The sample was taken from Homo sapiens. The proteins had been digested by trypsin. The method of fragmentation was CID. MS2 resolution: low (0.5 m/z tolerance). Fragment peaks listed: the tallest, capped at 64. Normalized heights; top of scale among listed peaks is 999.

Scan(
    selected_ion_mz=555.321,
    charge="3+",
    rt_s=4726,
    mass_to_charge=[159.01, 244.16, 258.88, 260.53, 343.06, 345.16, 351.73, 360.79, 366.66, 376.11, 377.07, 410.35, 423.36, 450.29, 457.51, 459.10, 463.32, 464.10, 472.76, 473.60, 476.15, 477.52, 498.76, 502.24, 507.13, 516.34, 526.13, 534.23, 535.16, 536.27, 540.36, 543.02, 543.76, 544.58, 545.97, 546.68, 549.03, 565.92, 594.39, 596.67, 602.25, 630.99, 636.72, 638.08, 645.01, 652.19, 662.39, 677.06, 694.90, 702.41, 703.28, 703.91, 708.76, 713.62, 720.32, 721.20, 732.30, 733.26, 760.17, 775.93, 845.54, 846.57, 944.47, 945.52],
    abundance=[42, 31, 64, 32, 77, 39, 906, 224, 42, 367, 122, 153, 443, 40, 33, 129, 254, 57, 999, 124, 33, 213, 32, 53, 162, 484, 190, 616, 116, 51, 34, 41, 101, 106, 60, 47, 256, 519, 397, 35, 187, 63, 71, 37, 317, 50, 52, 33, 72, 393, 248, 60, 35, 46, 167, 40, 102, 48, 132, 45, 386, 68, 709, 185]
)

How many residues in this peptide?
Its length is 10 residues.

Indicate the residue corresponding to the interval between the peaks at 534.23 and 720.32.
The interval measures 186.09 and matches tryptophan (W), residue mass 186.08.

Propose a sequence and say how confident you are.
[TMT6plex]-ELMELVWGTK[TMT6plex] (almost certain, 99%)

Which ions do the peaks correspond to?
159.01 immonium W | 360.79 y4(2+) | 376.11 y1 | 377.07 y1 M+1 | 410.35 y5(2+) | 423.36 b5(2+) | 472.76 b6(2+) | 534.23 y3 | 535.16 y3 M+1 | 565.92 b7(2+) | 594.39 b8(2+) | 645.01 b9(2+) | 720.32 y4 | 721.20 y4 M+1 | 732.30 b4 | 733.26 b4 M+1 | 845.54 b5 | 846.57 b5 M+1 | 944.47 b6 | 945.52 b6 M+1